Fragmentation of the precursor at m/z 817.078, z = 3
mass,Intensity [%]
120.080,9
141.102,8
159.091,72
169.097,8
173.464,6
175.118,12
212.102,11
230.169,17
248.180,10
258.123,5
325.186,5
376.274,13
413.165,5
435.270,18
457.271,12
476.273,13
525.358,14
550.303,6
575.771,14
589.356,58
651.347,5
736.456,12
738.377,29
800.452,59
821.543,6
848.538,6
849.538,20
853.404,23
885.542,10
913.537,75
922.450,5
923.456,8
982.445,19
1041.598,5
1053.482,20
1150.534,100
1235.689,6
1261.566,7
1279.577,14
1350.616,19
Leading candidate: (+229.16)-M(+15.99)VLPNLWAEPAEDSTDFIR
Posterior probability: 99%
Close rivals: none close
Modified residues: a TMT 6/10/11-plex tag on the N-terminus and oxidation on M1 | Elemental formula: C107[13C]4H170N25[15N]O34S | Calculated monoisotopic mass: 2448.2198 Da | Explained intensity: 90% | Backbone bonds with an ion: 14 of 18 | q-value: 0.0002 | Organism: Chaetomium thermophilum | Measured neutral mass: 2448.212 Da
Peak identities:
mz,ion
120.08,imm. F
141.10,internal-PA-CO
159.09,imm. W
169.10,internal-PA
175.12,y(1)+
212.10,internal-PN
230.17,whole tag
258.12,internal-WA
325.19,internal-LPN
413.17,internal-PAED
435.27,y(3)+
476.27,b(2)+
525.36,b(3)-CH4SO+
575.77,y(10)++
589.36,b(3)+
651.35,y(5)+
736.46,b(5)-CH4SO+
738.38,y(6)+
800.45,b(5)+
849.54,b(6)-CH4SO+
853.40,y(7)+
885.54,a(6)+
913.54,b(6)+
982.45,y(8)+
1053.48,y(9)+
1150.53,y(10)+
1235.69,b(9)-CH4SO+
1261.57,y(11)-H2O+
1279.58,y(11)+
1350.62,y(12)+

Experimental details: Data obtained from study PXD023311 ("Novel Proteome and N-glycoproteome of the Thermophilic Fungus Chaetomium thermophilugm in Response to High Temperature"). The sample originates from Thermochaetoides thermophila. Conditions of this sample: strain: CGMCC 3.17990; material: mycelium; medium: CCM medium; time: 3 days growth; temperature: 30, 50 and 55 °C mixed in one TMT set; fraction: 14. Protein digestion was performed with trypsin. Recorded with HCD fragmentation (instrument: Q Exactive Plus).